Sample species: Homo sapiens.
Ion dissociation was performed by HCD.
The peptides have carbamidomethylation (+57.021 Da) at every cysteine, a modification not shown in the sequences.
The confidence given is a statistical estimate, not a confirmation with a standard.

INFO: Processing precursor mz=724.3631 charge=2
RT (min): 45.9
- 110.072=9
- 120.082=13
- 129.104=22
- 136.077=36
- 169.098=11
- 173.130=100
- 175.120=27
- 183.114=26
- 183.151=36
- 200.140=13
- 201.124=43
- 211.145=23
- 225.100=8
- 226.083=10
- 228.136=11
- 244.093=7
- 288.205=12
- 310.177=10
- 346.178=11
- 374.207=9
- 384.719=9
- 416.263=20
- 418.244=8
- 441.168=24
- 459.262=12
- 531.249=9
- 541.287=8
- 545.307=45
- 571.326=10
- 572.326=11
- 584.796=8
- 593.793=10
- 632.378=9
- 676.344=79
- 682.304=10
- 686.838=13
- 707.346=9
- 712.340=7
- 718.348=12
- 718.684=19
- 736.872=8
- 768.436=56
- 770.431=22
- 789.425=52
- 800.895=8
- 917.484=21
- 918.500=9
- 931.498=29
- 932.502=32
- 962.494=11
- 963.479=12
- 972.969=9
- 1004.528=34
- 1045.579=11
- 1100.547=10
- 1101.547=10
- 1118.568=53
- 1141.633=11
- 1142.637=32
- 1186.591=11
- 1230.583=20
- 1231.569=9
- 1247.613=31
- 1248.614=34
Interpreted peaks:
- 175.120: y1 +R
- 288.205: y2 +L
- 416.263: y3 +Q
- 545.307: y4 +E
- 676.344: y5 +M
- 789.425: y6 +L
- 917.484: y7 +Q
- 1004.528: y8 +S
- 1118.568: y9 +N
- 1247.613: y10 +E
- 201.124: b2 +SI
- 531.249: b5 +ENS
- 1100.547: y9-H2O
- 1101.547: y9-NH3
- 1230.583: y10-NH3
- 183.114: b2-H2O
- 173.130: a2
- 226.083: internal EN-H2O
- 244.093: internal EN
- 1248.614: y10 iso1
Likeliest peptide: SIENSQLMEQLR (prob. 0.99)
Modifications: none
Theoretical neutral mass: 1446.7137 Da
Error: -1.4 ppm
Protein: Protein LDOC1 (LDOC1, O95751)
Position in protein: 20-31
Neutral mass: 1446.712 Da